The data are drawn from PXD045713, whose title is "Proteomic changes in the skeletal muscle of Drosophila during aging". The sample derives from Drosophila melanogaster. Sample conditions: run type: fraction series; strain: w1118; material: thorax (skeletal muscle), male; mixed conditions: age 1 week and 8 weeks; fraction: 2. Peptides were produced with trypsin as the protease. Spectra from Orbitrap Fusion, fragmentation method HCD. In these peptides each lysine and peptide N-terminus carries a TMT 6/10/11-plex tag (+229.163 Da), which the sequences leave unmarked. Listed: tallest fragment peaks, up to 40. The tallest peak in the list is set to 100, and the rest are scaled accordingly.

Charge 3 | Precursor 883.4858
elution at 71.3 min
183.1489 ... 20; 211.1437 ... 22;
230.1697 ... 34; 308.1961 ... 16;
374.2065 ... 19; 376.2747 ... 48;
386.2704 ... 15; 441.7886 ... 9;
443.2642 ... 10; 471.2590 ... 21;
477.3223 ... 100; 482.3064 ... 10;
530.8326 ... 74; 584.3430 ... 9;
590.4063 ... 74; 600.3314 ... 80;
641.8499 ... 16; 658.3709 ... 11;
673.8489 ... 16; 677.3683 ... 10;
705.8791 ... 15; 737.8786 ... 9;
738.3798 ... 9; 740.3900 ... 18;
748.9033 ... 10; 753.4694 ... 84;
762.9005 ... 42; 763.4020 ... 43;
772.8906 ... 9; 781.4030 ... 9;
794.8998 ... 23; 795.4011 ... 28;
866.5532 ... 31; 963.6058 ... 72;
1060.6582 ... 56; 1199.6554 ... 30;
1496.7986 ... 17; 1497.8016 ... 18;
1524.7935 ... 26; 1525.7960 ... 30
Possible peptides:
1. RLPNTVSSDM[+15.9949]AGNPPLYITK: 99%
PTMs: oxidation on M10
Monoisotopic mass: 2647.4409 Da
Explained intensity: 80%
Cleavages seen: 11 of 19
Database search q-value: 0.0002
Protein: Fasciclin-1 (Fas1, P10674)
Protein positions: 88-107
Protein's organism: Drosophila melanogaster
Neutral mass: 2647.436 Da
Interpreted peaks:
183.15,internal LP-CO
211.14,internal LP
230.17,intact tag
308.20,internal PPL
374.21,internal PLY
376.27,y1+
386.27,b1+
471.26,internal PPLY
477.32,y2+
482.31,y6++
530.83,y7++
584.34,internal PPLYI
590.41,y3+
600.33,b9++
673.85,b10++
737.88,b12++
738.38,b12++ iso1
753.47,y4+
794.90,b13++
795.40,b13++ iso1
866.55,y5+
963.61,y6+
1060.66,y7+
1199.66,b9+
1524.79,b13-CH4SO+
1525.80,b13-CH4SO+ iso1